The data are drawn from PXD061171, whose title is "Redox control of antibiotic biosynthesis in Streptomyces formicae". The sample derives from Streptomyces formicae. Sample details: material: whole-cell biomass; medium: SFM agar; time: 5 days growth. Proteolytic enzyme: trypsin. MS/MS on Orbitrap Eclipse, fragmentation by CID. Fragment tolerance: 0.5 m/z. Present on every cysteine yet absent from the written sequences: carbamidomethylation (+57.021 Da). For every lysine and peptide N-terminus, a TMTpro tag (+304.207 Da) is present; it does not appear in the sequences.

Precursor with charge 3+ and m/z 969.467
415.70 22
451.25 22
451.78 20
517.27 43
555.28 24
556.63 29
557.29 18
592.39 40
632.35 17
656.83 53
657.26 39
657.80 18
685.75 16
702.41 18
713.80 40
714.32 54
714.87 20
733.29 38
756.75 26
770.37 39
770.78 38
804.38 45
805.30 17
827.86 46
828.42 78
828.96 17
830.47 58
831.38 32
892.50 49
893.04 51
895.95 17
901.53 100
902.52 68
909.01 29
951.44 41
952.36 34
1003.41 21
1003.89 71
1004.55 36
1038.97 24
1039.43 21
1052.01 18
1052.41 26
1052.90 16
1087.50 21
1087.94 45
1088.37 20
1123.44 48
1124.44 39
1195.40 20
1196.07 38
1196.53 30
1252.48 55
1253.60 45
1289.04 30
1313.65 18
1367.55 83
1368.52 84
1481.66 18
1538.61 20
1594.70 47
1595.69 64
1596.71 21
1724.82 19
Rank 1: LHFQAPNAEGGIDEGDFATDGEGVR (99%)
PTMs: only the fixed ones
Formula: C119[13C]7H189N33[15N]2O44
Explained intensity: 65%
Bond coverage: 18 of 24
Protein: Protein translocase subunit SecA (secA, A0A291Q9L4)
Position in protein: 898-922
Organism: Streptomyces formicae
Peaks accounted for: 517.27 is y5+, 632.35 is y6+, 733.29 is y7+, 804.38 is y8+, 951.44 is y9+, 1123.44 is y11+, 1252.48 is y12+, 1367.55 is y13+, 1594.70 is y16+, 1003.89 is y20++, 1038.97 is y21++, 555.28 is b2+, 702.41 is b3+, 830.47 is b4+, 415.70 is b4++, 901.53 is b5+, 451.25 is b5++, 557.29 is b7++, 592.39 is b8++, 656.83 is b9++, 685.75 is b10++, 714.32 is b11++, 770.37 is b12++, 828.42 is b13++, 892.50 is b14++, 1052.41 is b17++, 1087.94 is b18++, 1195.40 is b20++, 1289.04 is b22++, 805.30 is y8+ isotope, 831.38 is b4+ isotope, 902.52 is b5+ isotope, 1124.44 is y11+ isotope, 1253.60 is y12+ isotope, 1368.52 is y13+ isotope